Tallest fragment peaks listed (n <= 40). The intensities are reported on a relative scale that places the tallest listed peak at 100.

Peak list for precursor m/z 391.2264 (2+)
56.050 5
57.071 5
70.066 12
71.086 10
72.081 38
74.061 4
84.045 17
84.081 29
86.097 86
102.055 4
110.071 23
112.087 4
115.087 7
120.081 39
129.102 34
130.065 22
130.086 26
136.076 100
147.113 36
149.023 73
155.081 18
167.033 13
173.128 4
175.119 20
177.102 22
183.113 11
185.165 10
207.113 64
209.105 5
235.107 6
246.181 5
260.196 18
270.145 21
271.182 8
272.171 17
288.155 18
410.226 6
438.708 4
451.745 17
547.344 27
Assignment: AYSSLIK 0.75
Neutral mass: 780.438 Da
Assigned peaks: y1+ = 147.11, y2+ = 260.20, y5+ = 547.34, b2+ = 235.11, y1-H2O+ = 129.10, y1-NH3+ = 130.09, a2+ = 207.11, SSL-H2O internal = 270.15, SSL internal = 288.16, immonium K-NH3 = 84.08, immonium L/I = 86.10, immonium Y = 136.08

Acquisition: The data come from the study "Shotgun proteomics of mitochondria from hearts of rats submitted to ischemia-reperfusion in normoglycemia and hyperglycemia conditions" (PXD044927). Sample from Rattus norvegicus. The sample: material: cardiac mitochondria; treatment: ex vivo ischemia-reperfusion; medium: hyperglycemic Krebs-Henseleit buffer. enzyme=trypsin. Note that the instrument was Q Exactive HF.